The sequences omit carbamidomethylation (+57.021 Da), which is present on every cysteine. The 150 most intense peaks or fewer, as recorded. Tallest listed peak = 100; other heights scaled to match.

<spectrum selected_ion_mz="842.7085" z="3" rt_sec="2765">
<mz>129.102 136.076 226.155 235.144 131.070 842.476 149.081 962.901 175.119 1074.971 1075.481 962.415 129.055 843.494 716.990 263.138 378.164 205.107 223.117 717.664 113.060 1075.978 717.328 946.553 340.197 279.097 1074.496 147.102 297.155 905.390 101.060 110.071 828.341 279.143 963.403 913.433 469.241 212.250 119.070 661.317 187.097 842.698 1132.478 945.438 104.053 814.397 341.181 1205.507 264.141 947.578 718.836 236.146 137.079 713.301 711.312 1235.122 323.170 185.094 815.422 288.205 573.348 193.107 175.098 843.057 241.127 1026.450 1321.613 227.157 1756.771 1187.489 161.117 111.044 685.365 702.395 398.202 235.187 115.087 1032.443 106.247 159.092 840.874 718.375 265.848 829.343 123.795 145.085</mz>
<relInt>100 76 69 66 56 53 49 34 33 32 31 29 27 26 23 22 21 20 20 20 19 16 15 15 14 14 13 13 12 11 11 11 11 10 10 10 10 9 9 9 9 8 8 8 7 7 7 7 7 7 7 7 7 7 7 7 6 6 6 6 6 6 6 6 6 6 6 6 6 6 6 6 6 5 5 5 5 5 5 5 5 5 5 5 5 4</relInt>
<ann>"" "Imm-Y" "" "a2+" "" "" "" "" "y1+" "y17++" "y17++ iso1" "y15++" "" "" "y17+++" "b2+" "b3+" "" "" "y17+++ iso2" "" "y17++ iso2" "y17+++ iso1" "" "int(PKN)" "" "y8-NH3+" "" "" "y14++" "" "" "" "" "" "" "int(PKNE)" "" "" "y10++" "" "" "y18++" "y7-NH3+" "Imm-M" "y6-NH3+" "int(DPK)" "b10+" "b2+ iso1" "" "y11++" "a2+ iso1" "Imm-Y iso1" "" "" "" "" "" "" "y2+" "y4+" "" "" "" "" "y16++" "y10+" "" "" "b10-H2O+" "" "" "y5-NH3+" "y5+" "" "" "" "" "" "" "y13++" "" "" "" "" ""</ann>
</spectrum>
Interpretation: VYDPKNEEDDMVEMEEERLR - 0.99
Modifications: none; Formula: C104H164N28O41S2; Error: -0.5 ppm; Bond coverage: 12 of 19; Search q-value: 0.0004; From protein: Nucleobindin-2 (NUCB2, P80303); Taxon: Homo sapiens; Precursor neutral mass: 2525.104 Da; Order not fixed by the main ion series: V1-Y2, E8-D9, M11-E15, E17-R18

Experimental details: Organism: Homo sapiens. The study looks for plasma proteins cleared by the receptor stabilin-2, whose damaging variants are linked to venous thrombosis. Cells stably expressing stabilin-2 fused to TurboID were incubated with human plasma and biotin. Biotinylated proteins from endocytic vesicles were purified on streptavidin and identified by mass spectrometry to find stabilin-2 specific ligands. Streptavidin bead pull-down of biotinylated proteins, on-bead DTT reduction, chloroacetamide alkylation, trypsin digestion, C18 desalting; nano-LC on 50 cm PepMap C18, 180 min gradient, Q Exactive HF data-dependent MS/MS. The enzyme used for digestion was trypsin. The fragments were produced by HCD.